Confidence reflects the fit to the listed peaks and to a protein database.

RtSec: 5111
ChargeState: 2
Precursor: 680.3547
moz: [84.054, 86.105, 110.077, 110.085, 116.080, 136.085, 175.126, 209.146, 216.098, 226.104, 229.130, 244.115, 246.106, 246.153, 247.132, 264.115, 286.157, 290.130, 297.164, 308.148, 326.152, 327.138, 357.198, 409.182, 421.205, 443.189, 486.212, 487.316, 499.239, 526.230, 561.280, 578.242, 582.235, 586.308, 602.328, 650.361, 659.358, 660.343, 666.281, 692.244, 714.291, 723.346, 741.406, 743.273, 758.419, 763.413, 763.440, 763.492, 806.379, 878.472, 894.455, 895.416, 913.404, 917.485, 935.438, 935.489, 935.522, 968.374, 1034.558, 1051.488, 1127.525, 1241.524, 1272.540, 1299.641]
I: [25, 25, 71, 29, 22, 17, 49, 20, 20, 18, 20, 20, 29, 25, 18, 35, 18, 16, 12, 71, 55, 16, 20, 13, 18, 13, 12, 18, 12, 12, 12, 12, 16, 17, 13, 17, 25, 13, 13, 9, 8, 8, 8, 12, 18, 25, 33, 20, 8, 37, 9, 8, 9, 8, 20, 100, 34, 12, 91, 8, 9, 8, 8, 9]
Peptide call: TSHVGDLYLQAR (secure)
Monoisotopic mass: 1358.6943 Da; Error: +0.4 ppm; Bonds covered: 7 of 11; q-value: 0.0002; Order not shown by the fragments: T1-S2, Y8-Q10, A11-R12
Annotated peaks: 229.130 y2-NH3, 246.153 y2, 290.130 b6-H2O(2+), 326.152 b3, 409.182 int HVGD, 586.308 y10(2+), 650.361 y5, 763.440 y6, 878.472 y7, 917.485 y8-H2O, 935.489 y8, 1034.558 y9

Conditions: Recorded for this sample: organism: Helicobacter pylori. Digestion was done with trypsin.